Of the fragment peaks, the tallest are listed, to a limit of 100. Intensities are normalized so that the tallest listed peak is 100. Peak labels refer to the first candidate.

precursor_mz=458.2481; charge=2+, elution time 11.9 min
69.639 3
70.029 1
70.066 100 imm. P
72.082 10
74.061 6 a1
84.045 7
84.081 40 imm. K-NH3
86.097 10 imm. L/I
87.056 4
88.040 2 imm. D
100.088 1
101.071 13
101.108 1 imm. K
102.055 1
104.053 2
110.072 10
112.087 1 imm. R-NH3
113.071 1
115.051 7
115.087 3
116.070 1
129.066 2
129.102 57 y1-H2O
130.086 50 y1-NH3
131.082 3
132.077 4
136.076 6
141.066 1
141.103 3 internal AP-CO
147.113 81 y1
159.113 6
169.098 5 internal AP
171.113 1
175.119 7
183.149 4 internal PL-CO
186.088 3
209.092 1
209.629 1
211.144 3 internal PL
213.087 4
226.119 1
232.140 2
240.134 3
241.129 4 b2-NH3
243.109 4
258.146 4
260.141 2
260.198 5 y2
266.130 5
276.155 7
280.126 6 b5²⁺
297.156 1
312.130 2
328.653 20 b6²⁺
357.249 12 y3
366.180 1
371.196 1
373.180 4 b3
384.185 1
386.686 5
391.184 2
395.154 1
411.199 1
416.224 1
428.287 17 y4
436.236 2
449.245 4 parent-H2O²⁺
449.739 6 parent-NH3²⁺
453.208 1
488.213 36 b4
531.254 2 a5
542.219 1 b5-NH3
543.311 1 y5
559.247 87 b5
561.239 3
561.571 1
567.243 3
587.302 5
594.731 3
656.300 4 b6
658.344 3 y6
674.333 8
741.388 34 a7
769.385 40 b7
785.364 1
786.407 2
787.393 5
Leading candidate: TRDDAPLK
Confidence: 99%
Mods: none; Chemical formula: C38H66N12O14; Calculated monoisotopic mass: 914.4821 Da; Mass error: -0.5 ppm; Backbone bonds with an ion: 6 of 7; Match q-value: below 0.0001
Probable co-eluting peptide: GGQSVPDEK [z=2] - b2 115.051, b3 243.109, y2 276.155, y3 391.184, y5 587.302, y6 674.333

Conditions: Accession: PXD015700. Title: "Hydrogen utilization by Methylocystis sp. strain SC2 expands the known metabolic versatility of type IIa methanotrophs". The sample derives from Methylocystis hydrogenophila. Sample details: strain: SC2; material: cells. Enzyme used for proteolysis: trypsin. These spectra were measured on Q Exactive.